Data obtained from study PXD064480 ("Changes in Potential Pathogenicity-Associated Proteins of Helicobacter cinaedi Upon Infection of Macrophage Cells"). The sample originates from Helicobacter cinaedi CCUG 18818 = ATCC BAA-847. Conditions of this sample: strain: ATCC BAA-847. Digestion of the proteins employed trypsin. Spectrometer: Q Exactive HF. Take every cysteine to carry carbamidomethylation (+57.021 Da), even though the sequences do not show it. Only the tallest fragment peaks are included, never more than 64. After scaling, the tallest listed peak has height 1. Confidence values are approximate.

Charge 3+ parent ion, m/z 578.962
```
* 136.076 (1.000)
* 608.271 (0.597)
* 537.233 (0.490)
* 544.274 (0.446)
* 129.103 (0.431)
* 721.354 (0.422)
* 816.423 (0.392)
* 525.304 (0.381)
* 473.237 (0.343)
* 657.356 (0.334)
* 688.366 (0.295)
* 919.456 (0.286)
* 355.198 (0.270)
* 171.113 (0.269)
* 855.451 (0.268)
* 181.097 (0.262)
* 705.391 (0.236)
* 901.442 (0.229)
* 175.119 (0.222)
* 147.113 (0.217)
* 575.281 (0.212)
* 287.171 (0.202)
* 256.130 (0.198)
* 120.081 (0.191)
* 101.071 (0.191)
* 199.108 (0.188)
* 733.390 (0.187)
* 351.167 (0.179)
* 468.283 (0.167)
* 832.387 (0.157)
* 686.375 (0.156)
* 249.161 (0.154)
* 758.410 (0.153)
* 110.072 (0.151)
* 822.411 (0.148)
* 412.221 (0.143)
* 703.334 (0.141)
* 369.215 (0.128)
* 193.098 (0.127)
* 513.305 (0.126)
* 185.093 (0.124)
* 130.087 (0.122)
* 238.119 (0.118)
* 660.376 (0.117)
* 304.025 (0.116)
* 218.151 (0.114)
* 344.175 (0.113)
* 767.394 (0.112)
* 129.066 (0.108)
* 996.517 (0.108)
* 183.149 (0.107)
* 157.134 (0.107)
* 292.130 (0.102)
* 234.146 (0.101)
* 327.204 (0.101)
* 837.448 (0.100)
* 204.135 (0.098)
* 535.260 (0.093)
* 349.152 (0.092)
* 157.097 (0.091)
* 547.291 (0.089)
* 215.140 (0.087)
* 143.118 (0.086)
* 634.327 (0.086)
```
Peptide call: IPSAVGYQPTLAGEM[Oxidation]GK (99%)
Mods: oxidation on M15; Formula: C76H123N19O25S; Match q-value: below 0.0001; Taxon: Helicobacter cinaedi
Interpreted peaks:
- immonium Y, 136.076
- y6, 608.271
- y5, 537.233
- y6-CH4SO, 544.274
- y1-H2O, 129.103
- y7, 721.354
- b8, 816.423
- b6, 525.304
- y5-CH4SO, 473.237
- y7-CH4SO, 657.356
- b7, 688.366
- y9, 919.456
- internal-PSAV, 355.198
- internal-AV, 171.113
- internal-PT-H2O, 181.097
- y9-H2O, 901.442
- y1, 147.113
- internal-PSAVGY, 575.281
- y3-CH4SO, 287.171
- internal-PSA, 256.130
- immonium Q, 101.071
- internal-PT, 199.108
- y3, 351.167
- b5, 468.283
- y8-CH4SO, 758.410
- y8, 822.411
- internal-PSAVG, 412.221
- b4, 369.215
- internal-PS, 185.093
- y1-NH3, 130.087
- internal-PSA-H2O, 238.119
- a7, 660.376
- internal-AG, 129.066
- b10-H2O, 996.517
- a2, 183.149
- internal-YQ, 292.130
- y2, 204.135
- internal-GYQ, 349.152
- internal-VG, 157.097
- internal-TL, 215.140
- internal-AV-CO, 143.118